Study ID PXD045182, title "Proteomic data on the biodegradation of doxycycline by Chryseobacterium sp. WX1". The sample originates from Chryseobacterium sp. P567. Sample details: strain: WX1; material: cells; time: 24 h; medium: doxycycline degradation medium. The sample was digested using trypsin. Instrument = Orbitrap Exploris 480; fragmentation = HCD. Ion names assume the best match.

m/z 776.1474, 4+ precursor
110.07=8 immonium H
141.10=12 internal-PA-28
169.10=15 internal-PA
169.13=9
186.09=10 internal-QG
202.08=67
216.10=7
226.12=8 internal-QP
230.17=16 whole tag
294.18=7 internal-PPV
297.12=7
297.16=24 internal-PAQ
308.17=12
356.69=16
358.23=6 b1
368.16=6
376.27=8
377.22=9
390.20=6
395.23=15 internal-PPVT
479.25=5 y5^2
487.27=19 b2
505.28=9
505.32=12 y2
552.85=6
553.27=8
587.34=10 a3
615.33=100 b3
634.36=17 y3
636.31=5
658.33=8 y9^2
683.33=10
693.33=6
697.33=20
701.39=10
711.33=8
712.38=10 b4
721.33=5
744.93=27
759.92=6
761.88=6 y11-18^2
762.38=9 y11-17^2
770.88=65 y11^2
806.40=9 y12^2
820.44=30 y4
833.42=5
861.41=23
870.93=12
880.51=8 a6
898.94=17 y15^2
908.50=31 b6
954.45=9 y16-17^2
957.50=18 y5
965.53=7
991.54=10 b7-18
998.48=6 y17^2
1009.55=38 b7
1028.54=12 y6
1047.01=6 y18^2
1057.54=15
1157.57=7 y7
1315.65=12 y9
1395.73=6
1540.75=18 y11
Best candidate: [TMT6plex]-QEQPPVTPAQGGAAPQGTEAHWEK[TMT6plex]E [high, 99%]
Molecular formula: C130[13C]8H211N35[15N]2O44 | Calculated monoisotopic mass: 3100.5620 Da | Intensity explained: 65% | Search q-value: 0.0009 | Protein: C-type cytochrome (EU348_13255, A0A411DP69) | Order not shown by the fragments: P5-V6, A9-Q10, G11-A13, P15-Q16, G17-T18, K24-E25